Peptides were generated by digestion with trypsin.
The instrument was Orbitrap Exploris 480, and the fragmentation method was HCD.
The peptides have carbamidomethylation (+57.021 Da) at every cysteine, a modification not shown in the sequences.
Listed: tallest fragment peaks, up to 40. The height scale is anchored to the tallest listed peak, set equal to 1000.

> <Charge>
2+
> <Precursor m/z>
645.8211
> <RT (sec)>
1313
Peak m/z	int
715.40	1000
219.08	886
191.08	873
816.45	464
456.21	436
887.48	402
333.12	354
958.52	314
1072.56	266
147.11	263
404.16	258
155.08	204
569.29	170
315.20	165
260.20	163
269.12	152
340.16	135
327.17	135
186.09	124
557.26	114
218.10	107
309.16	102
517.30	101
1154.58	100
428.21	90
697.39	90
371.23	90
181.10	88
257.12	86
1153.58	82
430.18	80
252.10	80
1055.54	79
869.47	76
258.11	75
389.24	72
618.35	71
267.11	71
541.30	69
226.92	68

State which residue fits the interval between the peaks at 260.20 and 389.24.
Taking the difference yields 129.04, in agreement with glutamate (E), residue mass 129.04.

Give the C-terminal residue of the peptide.
Lysine (K)

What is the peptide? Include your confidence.
M[Oxidation]ANAATPTQEIK
Estimated confidence: 0.99
Other candidates: none close

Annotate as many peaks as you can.
* 147.11 = y1
* 260.20 = y2
* 389.24 = y3
* 517.30 = y4
* 618.35 = y5
* 715.40 = y6
* 816.45 = y7
* 887.48 = y8
* 958.52 = y9
* 1072.56 = y10
* 219.08 = b2
* 333.12 = b3
* 404.16 = b4
* 371.23 = y3-H2O
* 697.39 = y6-H2O
* 869.47 = y8-H2O
* 1055.54 = y10-NH3
* 155.08 = b2-CH4SO
* 269.12 = b3-CH4SO
* 340.16 = b4-CH4SO
* 191.08 = a2
* 186.09 = internal-AN
* 257.12 = internal-ANA
* 258.11 = internal-QE
* 309.16 = internal-PTQ-H2O
* 327.17 = internal-PTQ
* 428.21 = internal-TPTQ
* 456.21 = internal-PTQE
* 569.29 = internal-PTQEI

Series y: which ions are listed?
y1, y2, y3, y4, y5, y6, y7, y8, y9 and y10.

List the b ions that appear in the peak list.
b2, b3 and b4.

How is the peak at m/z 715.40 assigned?
Identity of m/z 715.40: y6 - the last 6 residues (PTQEIK), charge 1+.